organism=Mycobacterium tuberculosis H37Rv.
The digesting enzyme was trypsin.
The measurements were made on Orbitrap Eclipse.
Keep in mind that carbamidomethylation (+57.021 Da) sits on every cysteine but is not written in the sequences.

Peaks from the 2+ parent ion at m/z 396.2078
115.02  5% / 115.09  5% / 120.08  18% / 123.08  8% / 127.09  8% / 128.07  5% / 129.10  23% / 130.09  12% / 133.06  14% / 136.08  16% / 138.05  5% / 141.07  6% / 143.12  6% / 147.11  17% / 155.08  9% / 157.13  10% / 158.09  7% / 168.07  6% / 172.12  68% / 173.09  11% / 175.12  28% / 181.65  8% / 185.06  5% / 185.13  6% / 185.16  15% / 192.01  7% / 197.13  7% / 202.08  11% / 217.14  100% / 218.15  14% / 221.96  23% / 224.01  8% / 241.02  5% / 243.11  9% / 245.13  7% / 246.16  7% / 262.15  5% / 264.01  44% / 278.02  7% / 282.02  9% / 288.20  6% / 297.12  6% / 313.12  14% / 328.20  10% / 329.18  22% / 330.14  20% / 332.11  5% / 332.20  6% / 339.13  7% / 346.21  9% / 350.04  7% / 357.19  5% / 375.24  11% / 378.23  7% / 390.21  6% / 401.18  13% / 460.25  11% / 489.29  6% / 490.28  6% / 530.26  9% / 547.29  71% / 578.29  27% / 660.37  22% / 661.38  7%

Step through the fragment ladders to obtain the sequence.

A neutral mass of 790.401 Da follows from the precursor at m/z 396.2078 with charge 2+.

Stepping through the y ions from the C-terminus, beginning from water plus a proton (19.018):
y1 147.11: +128.09 = K
y2 218.15: +71.04 = A
y3 346.21: +128.06 = Q
y4 460.25: +114.04 = N
y5 547.29: +87.04 = S
y6 660.37: +113.08 = L/I
Taking the last y ion from MH+ leaves 131.04 = M

The sequence assigned to this spectrum is MISNQAK, and its computed mass is 790.401 Da. Note that the steps do not separate L from I.

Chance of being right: 99%
Matched peaks: 147.11 [y1]; 218.15 [y2]; 346.21 [y3]; 460.25 [y4]; 547.29 [y5]; 660.37 [y6]; 245.13 [b2]; 129.10 [y1-H2O]; 130.09 [y1-NH3]; 328.20 [y3-H2O]; 329.18 [y3-NH3]; 530.26 [y5-NH3]; 217.14 [a2]; 330.14 [SNQ internal]; 401.18 [SNQA internal]